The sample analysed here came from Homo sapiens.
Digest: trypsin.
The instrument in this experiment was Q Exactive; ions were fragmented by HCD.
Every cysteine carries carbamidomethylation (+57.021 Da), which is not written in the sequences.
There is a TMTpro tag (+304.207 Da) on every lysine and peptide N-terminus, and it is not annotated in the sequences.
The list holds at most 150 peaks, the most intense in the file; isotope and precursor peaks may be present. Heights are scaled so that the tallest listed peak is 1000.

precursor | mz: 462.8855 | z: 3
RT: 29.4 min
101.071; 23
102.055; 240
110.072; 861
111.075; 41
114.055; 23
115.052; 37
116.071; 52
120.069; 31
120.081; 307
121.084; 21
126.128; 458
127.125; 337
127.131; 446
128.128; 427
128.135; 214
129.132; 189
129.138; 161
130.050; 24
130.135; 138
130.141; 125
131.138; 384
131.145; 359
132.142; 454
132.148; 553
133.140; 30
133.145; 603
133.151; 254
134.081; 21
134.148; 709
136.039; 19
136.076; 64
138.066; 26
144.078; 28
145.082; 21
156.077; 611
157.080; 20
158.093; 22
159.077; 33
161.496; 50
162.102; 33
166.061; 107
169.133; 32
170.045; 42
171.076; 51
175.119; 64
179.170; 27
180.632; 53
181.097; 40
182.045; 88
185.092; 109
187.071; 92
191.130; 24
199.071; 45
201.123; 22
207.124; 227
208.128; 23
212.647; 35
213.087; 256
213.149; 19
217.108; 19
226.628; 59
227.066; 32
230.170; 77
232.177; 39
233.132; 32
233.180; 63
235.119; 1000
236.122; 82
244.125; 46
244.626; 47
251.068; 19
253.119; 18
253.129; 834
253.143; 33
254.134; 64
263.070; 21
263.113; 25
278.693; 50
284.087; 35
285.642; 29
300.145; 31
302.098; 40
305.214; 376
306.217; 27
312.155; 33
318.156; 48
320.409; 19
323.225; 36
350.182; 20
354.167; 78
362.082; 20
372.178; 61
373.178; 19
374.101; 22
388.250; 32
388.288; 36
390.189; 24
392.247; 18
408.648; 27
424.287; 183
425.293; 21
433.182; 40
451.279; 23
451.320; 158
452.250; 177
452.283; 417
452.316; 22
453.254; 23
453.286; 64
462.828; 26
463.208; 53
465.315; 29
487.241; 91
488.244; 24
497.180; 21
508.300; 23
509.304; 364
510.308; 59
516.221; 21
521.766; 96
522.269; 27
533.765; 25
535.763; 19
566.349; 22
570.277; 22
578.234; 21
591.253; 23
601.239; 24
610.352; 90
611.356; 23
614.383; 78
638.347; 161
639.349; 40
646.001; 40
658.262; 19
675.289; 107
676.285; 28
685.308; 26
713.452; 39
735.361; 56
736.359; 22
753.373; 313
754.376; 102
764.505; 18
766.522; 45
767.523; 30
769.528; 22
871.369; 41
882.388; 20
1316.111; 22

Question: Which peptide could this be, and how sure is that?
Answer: FGEDM(ox)PHPH (almost certain, 99%)

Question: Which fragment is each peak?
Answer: 235.119 y2-H2O, 110.072 imm H, 253.129 y2, 134.148 tag reporter, 156.077 y1, 133.145 tag reporter, 132.148 tag reporter, 126.128 tag reporter, 132.142 tag reporter, 127.131 tag reporter, 128.128 tag reporter, 452.283 b1, 131.138 tag reporter, 305.214 tag ion, 509.304 b2, 131.145 tag reporter, 127.125 tag reporter, 753.373 b4, 120.081 imm F, 133.151 tag reporter, 102.055 imm E, 128.135 tag reporter, 129.132 tag reporter, 424.287 a1, 129.138 tag reporter, 638.347 b3, 130.135 tag reporter, 130.141 tag reporter, 754.376 b4 isotope, 187.071 int(GE), 487.241 y4, 610.352 a3, 236.122 y2-H2O isotope, 254.134 y2 isotope, 453.286 b1 isotope, 372.178 y3-H2O, 510.308 b2 isotope, 735.361 b4-H2O, 244.125 y4^2+, 111.075 imm H isotope, 871.369 y8-CH4SO, 302.098 int(GED), 639.349 b3 isotope, 284.087 int(GED-H2O), 159.077 int(GE-CO), 133.140 tag reporter, 306.217 tag ion isotope, 685.308 y6-CH4SO, 138.066 y1-H2O, 488.244 y4 isotope, 390.189 y3, 611.356 a3 isotope, 736.359 b4-H2O isotope, 570.277 y5-CH4SO, 425.293 a1 isotope, 121.084 imm F isotope, 497.180 int(DM(ox)PH), 263.070 int(DM(ox)), 157.080 y1 isotope, 373.178 y3-H2O isotope